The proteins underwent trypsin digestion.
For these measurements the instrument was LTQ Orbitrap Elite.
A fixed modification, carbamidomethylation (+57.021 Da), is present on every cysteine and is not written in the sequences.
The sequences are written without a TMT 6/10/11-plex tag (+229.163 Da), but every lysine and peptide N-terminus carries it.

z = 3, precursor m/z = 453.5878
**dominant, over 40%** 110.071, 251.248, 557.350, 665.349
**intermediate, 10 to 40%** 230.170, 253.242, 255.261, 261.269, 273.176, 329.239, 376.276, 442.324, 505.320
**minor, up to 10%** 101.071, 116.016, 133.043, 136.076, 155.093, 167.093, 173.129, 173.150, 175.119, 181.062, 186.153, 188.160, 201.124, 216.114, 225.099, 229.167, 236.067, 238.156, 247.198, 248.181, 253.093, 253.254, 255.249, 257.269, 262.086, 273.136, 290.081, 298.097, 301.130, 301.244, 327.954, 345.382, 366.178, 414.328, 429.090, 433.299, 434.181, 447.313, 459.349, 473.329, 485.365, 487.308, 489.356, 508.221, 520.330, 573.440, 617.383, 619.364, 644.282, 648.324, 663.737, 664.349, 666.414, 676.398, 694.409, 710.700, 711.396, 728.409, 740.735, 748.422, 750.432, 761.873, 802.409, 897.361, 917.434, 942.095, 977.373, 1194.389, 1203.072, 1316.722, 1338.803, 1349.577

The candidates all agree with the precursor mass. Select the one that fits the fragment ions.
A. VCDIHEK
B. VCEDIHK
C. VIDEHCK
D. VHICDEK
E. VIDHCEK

VIDHCEK, candidate E. Matched b and y ions: 3 for A, 2 for B, 6 for C, 3 for D and 9 for E.

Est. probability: 0.99
Annotation: 110.07 is immonium H, 133.04 is immonium C(cam), 225.10 is internal DH-CO, 230.17 is whole tag, 253.09 is internal DH, 262.09 is internal CE-CO, 290.08 is internal CE, 298.10 is internal HC, 301.24 is a1, 329.24 is b1, 366.18 is internal IDH, 376.28 is y1, 414.33 is a2, 442.32 is b2, 487.31 is y2-H2O, 505.32 is y2, 557.35 is b3, 648.32 is y3-NH3, 665.35 is y3, 666.41 is a4, 676.40 is b4-H2O, 694.41 is b4, 802.41 is y4, 917.43 is y5